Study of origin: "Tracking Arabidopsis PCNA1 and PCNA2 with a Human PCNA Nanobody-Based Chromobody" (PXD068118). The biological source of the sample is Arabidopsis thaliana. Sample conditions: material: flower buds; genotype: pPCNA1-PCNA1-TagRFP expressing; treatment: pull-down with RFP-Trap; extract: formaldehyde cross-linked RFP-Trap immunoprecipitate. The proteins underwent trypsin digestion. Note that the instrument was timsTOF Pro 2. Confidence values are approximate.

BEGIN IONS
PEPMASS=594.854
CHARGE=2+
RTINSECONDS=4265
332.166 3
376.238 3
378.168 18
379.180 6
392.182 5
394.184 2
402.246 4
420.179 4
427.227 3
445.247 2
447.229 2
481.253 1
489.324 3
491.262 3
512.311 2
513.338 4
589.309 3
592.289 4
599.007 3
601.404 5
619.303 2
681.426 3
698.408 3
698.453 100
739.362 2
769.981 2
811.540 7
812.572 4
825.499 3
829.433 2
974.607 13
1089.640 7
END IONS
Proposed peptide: VDYLPLLLSR
Probability: 99%
Molecular formula: C56H93N13O15
Monoisotopic mass: 1187.6914 Da
Explained intensity: 69%
Backbone bonds with an ion: 5 of 9
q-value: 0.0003
Observed mass: 1187.693 Da
Order taken from the database: L6-R10
Explained peaks: 601.404 [y5] | 698.453 [y6] | 811.540 [y7] | 974.607 [y8] | 1089.640 [y9] | 378.168 [b3] | 681.426 [y6-NH3] | 392.182 [internal-DYL]